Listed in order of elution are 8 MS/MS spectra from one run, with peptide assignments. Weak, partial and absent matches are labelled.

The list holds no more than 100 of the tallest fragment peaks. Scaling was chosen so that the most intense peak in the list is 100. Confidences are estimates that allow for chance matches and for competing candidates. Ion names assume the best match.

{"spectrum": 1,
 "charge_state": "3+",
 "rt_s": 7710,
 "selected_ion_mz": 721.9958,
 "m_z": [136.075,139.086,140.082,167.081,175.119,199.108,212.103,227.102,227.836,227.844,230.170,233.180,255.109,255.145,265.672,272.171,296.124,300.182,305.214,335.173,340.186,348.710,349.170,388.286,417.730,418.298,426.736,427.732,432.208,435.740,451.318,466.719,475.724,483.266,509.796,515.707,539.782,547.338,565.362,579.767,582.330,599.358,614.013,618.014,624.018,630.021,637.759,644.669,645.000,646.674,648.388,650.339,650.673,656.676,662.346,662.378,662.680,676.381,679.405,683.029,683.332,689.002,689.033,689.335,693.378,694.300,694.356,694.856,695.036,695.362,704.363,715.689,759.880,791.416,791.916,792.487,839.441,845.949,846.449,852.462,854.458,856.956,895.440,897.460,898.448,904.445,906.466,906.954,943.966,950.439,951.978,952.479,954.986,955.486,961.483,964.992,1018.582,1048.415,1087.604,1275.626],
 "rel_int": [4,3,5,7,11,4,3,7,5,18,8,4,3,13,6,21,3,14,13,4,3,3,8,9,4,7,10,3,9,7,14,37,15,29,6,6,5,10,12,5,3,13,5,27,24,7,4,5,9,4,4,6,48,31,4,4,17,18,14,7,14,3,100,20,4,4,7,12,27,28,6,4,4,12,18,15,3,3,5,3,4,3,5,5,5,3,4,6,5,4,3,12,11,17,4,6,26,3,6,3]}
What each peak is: y(1) (451.32) | y(2) (565.36) | y(3) (679.41) | y(4) (792.49) | y(6) (1018.58) | y(6)++ (509.80) | y(3)-NH3 (662.38) | y(7)-H3PO4 (1087.60) | b(2)-H3PO4++ (265.67) | b(3)-H3PO4++ (349.17) | b(6)-H3PO4 (1048.42) | b(8)-H3PO4++ (637.76) | b(9)-H3PO4++ (694.30) | precursor-H3PO4+++ (689.34) | cleaved tag (305.21)
Best candidate: [TMTpro]-S[Phospho]RS[Phospho]PSS[Phospho]PELNNK[TMTpro] (85%)

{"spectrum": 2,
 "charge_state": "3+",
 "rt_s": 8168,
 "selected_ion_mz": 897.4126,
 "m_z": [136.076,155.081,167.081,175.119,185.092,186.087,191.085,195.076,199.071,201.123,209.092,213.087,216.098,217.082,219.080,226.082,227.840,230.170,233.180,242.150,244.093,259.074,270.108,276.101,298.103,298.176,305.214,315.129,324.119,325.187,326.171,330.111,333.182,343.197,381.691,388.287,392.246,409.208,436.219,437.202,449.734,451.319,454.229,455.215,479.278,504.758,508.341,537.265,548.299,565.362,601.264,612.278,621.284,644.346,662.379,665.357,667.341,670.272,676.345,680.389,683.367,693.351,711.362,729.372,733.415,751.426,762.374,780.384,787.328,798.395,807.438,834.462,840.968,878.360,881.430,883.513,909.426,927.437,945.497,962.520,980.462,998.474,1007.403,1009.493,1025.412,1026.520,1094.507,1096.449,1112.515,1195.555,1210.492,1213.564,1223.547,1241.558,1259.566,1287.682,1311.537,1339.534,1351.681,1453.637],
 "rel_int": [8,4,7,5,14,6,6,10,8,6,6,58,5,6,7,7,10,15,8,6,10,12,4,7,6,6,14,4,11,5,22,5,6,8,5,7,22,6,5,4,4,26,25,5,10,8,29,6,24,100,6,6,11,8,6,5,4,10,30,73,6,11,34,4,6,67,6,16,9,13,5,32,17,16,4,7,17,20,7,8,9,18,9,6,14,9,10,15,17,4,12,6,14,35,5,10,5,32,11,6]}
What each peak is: y(1) (451.32) | y(2) (508.34) | y(3) (565.36) | y(4) (680.39) | y(5) (751.43) | y(6)++ (449.73) | y(7) (1026.52) | y(10) (1351.68) | y(10)++ (676.35) | b(1) (392.25) | b(2) (479.28) | b(4) (729.37) | b(6) (1025.41) | b(7) (1096.45) | b(8) (1210.49) | b(9) (1339.53) | y(4)-H2O (662.38) | y(6)-CH4SO (834.46) | y(6)-NH3 (881.43) | y(7)-CH4SO (962.52) | y(7)-NH3 (1009.49) | y(10)-CH4SO (1287.68) | y(10)-CH4SO++ (644.35) | y(10)-H2O++ (667.34) | b(3)-H2O (548.30) | b(4)-H2O (711.36) | b(5)-H3PO4 (798.40) | b(5)-H2O (878.36) | b(6)-H3PO4 (927.44) | b(6)-H2O (1007.40) | b(7)-H3PO4 (998.47) | b(8)-H3PO4 (1112.52) | b(9)-H3PO4 (1241.56) | b(11)-H3PO4 (1453.64) | a(9) (1311.54) | internal PD-CO (185.09) | internal AN (186.09) | internal M[Oxidation]A-CO (191.09) | internal PD (213.09) | internal NE-CO (216.10) | internal M[Oxidation]A (219.08) | internal NE-H2O (226.08) | internal LQ (242.15) | internal NE (244.09) | internal QM[Oxidation] (276.10) | internal EAN (315.13) | internal PDL (326.17) | internal PDLQ (454.23) | internal EPDL (455.22) | internal PDLQM[Oxidation] (601.26) | immonium Y (136.08) | cleaved tag (305.21)
Best candidate: [TMTpro]-SSSYS[Phospho]EANEPDLQM[Oxidation]AN[Deamidated]GGK[TMTpro] (90%)

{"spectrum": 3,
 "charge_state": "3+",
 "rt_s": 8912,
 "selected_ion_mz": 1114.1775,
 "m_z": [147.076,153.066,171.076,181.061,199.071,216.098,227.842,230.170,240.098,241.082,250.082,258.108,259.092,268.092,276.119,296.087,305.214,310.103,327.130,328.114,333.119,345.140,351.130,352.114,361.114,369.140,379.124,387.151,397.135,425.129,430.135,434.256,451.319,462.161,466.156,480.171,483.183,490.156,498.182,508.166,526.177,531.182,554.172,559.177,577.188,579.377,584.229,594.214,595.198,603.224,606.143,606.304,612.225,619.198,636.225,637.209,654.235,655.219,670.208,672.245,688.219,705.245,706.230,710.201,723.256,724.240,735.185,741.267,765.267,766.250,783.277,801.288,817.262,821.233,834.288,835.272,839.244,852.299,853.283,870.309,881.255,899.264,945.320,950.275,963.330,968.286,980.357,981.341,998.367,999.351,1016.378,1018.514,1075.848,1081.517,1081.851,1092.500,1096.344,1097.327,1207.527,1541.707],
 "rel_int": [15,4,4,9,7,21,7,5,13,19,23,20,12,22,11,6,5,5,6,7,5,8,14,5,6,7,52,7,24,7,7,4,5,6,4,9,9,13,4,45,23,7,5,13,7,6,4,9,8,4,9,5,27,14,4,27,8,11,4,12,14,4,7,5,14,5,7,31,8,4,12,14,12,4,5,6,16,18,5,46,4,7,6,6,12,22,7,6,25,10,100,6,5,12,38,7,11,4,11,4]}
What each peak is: no assignments
Best candidate: unassigned

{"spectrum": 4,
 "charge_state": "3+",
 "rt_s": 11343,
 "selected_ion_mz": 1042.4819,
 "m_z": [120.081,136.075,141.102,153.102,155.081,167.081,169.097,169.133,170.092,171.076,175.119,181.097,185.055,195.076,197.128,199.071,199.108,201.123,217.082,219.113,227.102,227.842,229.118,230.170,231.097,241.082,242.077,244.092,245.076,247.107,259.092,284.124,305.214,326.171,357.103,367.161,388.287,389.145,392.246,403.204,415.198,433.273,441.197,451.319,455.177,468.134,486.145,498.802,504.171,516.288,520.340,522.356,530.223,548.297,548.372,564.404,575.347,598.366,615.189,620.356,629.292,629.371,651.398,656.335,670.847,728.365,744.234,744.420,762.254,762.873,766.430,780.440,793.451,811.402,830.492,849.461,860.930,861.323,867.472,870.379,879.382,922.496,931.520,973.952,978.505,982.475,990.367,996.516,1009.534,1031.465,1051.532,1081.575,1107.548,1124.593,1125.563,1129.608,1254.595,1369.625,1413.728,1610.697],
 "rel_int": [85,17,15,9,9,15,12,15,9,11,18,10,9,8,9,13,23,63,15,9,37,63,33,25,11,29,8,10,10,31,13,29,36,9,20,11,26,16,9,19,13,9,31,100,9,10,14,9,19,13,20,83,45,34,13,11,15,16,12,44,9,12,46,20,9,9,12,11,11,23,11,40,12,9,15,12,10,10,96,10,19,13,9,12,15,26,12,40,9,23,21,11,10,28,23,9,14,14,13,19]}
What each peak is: y(1) (175.12) | y(5) (403.20) | y(6) (516.29) | y(7) (629.37) | y(8) (766.43) | y(11) (1081.58) | b(1) (392.25) | b(3) (620.36) | b(5) (830.49) | cleaved tag (305.21)
Best candidate: [TMTpro]-SLDPLGS[Phospho]EEEAEASEDDSLHLLGGGGR selected as M+1 (85%)

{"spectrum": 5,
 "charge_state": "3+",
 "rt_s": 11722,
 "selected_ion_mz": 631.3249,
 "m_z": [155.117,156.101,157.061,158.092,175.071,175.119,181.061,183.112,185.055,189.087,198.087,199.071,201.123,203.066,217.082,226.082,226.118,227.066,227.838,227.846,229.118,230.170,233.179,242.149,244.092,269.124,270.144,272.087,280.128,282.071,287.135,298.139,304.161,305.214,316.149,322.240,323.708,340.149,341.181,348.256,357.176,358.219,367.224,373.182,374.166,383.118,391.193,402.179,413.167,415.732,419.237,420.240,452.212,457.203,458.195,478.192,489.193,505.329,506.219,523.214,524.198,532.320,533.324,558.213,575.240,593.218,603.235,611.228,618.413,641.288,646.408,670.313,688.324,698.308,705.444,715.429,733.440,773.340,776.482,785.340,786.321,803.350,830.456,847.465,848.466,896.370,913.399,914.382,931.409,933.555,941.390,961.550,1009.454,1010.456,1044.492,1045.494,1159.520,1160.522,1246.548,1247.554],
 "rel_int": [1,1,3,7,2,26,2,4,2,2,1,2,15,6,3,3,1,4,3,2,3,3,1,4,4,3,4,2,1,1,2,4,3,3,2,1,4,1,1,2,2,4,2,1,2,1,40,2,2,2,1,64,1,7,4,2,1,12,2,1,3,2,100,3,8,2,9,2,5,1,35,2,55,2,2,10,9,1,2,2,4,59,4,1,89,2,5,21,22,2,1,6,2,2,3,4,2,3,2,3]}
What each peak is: y(1) (175.12) | y(2) (304.16) | y(3) (391.19) | y(4) (506.22) | y(5) (575.24) | y(6) (688.32) | y(7) (803.35) | y(7)++ (402.18) | y(8) (931.41) | y(9) (1044.49) | y(10) (1159.52) | y(11) (1246.55) | b(1) (420.24) | b(2) (533.32) | b(3) (646.41) | b(4) (733.44) | b(5) (848.47) | b(6) (961.55) | y(1)-NH3 (158.09) | y(2)-NH3 (287.14) | y(3)-H2O (373.18) | y(3)-NH3 (374.17) | y(4)-NH3 (489.19) | y(5)-NH3 (558.21) | y(6)-H2O (670.31) | y(7)-H2O (785.34) | y(7)-NH3 (786.32) | y(8)-H2O (913.40) | y(8)-NH3 (914.38) | y(8)-H2O++ (457.20) | b(4)-H2O (715.43) | b(5)-H2O (830.46) | a(2) (505.33) | a(3) (618.41) | a(4) (705.44) | a(6) (933.56) | internal IS[Dehydrated]-CO (155.12) | internal S[Dehydrated]D-CO (157.06) | internal SD-CO (175.07) | internal IS[Dehydrated] (183.11) | internal S[Dehydrated]D (185.06) | internal SE-CO (189.09) | internal SE-H2O (199.07) | internal LS (201.12) | internal SD (203.07) | internal SE (217.08) | internal DL (229.12) | internal LQ (242.15) | internal QD (244.09) | internal S[Dehydrated]DS (272.09) | internal DIS[Dehydrated]-H2O (280.13) | internal DIS[Dehydrated] (298.14) | internal LSD (316.15) | internal DLQ (357.18) | internal DIS[Dehydrated]D (413.17) | cleaved tag (305.21) | y(10) iso1 (1160.52) | y(11) iso1 (1247.55)
Best candidate: [TMTpro]-DLLSDLQDIS[Dehydrated]DSER (90%)

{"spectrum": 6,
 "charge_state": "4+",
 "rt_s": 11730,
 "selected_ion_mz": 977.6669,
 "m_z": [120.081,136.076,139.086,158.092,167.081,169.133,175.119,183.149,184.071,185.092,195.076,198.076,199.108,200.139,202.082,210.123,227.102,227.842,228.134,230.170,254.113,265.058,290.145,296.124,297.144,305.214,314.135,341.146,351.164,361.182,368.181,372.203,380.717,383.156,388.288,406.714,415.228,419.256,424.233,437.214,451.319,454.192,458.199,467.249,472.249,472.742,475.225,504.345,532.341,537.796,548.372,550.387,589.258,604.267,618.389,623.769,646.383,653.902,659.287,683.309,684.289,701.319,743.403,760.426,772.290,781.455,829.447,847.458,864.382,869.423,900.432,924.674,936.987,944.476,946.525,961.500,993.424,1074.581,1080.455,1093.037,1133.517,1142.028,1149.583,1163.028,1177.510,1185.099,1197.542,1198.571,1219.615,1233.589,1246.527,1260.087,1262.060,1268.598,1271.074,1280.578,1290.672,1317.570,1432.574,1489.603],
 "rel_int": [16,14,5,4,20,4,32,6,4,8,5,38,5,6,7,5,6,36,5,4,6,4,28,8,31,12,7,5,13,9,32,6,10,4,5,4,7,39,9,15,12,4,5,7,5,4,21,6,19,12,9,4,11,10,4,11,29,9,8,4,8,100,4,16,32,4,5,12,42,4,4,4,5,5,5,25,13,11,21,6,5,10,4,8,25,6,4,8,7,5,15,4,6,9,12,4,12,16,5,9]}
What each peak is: y(1) (175.12) | y(3) (361.18) | y(4) (475.23) | y(5) (604.27) | y(6) (701.32) | y(6)++ (351.16) | y(7) (864.38) | y(8) (993.42) | y(9) (1080.46) | y(10) (1177.51) | y(10)++ (589.26) | b(1) (419.26) | b(2) (532.34) | b(3) (646.38) | b(4) (760.43) | b(5) (847.46) | b(6) (961.50) | b(7) (1074.58) | y(1)-NH3 (158.09) | y(4)-NH3 (458.20) | y(6)-H2O (683.31) | y(6)-NH3 (684.29) | y(11)-H3PO4 (1246.53) | y(11)-H3PO4++ (623.77) | y(12)-H3PO4 (1317.57) | y(12)-H3PO4++ (659.29) | b(4)-NH3 (743.40) | b(5)-H2O (829.45) | b(6)-NH3 (944.48) | b(9)-H3PO4 (1290.67) | b(19)-H3PO4++ (1233.59) | a(2) (504.35) | a(3) (618.39) | internal PS-H2O (167.08) | internal NS-H2O (184.07) | internal PS (185.09) | internal PE-CO (199.11) | internal LN-CO (200.14) | internal NS (202.08) | internal PE (227.10) | internal LN (228.13) | internal S[Phospho]P (265.06) | internal PSE-H2O (296.12) | internal PSE (314.14) | internal PEN (341.15) | immonium F (120.08) | immonium Y (136.08) | cleaved tag (305.21)
Best candidate: [TMTpro]-NLNNSNLFS[Phospho]PVNRDS[Phospho]ENLAS[Phospho]PSEYPENGER (90%)

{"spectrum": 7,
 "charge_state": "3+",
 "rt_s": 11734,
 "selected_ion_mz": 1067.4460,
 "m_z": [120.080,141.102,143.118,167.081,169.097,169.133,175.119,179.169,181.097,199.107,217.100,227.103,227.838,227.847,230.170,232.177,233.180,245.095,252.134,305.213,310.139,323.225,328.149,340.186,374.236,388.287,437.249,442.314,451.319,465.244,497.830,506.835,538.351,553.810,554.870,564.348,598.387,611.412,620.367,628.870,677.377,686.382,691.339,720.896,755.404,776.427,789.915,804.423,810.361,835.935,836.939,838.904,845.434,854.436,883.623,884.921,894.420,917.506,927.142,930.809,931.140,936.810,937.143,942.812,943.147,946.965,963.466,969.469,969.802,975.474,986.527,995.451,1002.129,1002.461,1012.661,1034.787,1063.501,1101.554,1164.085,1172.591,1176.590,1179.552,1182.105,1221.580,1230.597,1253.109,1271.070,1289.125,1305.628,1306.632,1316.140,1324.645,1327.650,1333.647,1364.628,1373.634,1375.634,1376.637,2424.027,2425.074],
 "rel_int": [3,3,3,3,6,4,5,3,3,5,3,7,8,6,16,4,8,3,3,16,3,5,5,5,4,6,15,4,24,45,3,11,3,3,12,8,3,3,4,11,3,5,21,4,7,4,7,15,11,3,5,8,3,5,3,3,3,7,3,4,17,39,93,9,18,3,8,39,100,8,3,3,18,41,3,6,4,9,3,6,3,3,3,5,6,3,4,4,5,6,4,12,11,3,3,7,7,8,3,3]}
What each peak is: y(1) (451.32) | y(2) (883.62) | y(2)++ (442.31) | y(3) (1012.66) | y(3)++ (506.84) | y(4)++ (564.35) | y(5)++ (628.87) | y(6)++ (686.38) | b(1) (465.24) | b(3) (691.34) | b(4) (804.42) | b(5) (917.51) | y(3)-H2O++ (497.83) | y(6)-H2O++ (677.38) | y(7)-H3PO4++ (720.90) | b(6)-H3PO4 (986.53) | b(7)-H3PO4 (1101.55) | b(8)-H3PO4 (1230.60) | a(1) (437.25) | a(4) (776.43) | precursor-H3PO4+++ (1034.79) | internal PEI (340.19) | cleaved tag (305.21)
Best candidate: [TMTpro]-C[Carbamidomethyl]PEILS[Phospho]DES[Phospho]S[Phospho]S[Phospho]DEDEK[TMTpro]K[TMTpro] (98%)

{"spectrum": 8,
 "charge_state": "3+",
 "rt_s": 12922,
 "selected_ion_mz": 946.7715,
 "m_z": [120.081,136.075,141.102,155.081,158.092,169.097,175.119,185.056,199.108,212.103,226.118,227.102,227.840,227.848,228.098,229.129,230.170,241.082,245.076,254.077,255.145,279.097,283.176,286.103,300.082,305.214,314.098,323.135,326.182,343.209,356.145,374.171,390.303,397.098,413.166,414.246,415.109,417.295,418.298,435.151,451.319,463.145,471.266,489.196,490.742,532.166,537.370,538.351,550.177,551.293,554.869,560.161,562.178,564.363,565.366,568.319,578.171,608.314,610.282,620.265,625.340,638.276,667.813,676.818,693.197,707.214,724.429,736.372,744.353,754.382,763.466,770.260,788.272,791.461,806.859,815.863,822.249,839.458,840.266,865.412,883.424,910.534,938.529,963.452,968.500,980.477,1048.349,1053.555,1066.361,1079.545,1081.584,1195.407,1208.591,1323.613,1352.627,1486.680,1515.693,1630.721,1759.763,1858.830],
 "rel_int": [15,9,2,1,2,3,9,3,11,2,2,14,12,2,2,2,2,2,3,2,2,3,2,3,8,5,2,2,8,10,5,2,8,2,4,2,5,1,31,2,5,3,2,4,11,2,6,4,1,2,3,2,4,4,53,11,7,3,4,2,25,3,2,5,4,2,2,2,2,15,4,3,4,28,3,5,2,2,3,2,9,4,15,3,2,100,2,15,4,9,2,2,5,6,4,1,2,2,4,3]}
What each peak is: y(1) (175.12) | y(3) (343.21) | y(4) (414.25) | y(5) (471.27) | y(6) (568.32) | y(7) (625.34) | y(8) (754.38) | y(9) (883.42) | y(10) (980.48) | y(10)++ (490.74) | y(11) (1079.55) | y(12) (1208.59) | y(13) (1323.61) | y(14) (1486.68) | b(1) (418.30) | b(2) (565.37) | b(4) (791.46) | b(5) (938.53) | b(6) (1053.56) | b(9) (1352.63) | b(10) (1515.69) | b(11) (1630.72) | b(12) (1759.76) | b(13) (1858.83) | y(1)-NH3 (158.09) | y(2)-NH3 (229.13) | y(3)-NH3 (326.18) | y(6)-NH3 (551.29) | y(7)-NH3 (608.31) | y(8)-H2O (736.37) | y(9)-H2O (865.41) | y(10)-NH3 (963.45) | a(1) (390.30) | a(2) (537.37) | a(4) (763.47) | a(5) (910.53) | internal AP-CO (141.10) | internal GP (155.08) | internal AP (169.10) | internal DS[Dehydrated] (185.06) | internal PE-CO (199.11) | internal GPG (212.10) | internal PGA (226.12) | internal PE (227.10) | internal DE (245.08) | internal DY (279.10) | internal DDS[Dehydrated] (300.08) | internal PEE (356.15) | internal FPE (374.17) | internal PEEG (413.17) | internal DDS[Dehydrated]D (415.11) | internal DS[Dehydrated]DY (463.15) | internal PEFD (489.20) | immonium F (120.08) | immonium Y (136.08) | cleaved tag (305.21)
Best candidate: [TMTpro]-LFPEFDDS[Dehydrated]DYDEVPEEGPGAPAR (80%) / [TMTpro]-LFPEFDD[Dehydrated]SDYDEVPEEGPGAPAR (5%) / [TMTpro]-LFPEFDDSD[Dehydrated]YDEVPEEGPGAPAR (5%)

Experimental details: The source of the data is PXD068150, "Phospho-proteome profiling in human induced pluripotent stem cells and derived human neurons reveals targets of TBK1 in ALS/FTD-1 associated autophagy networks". The sample analysed here came from Homo sapiens. The sample: method: TMTpro 18-plex, Orbitrap HCD MS2. Protease for the digest: trypsin. MS2 fragmentation method: HCD.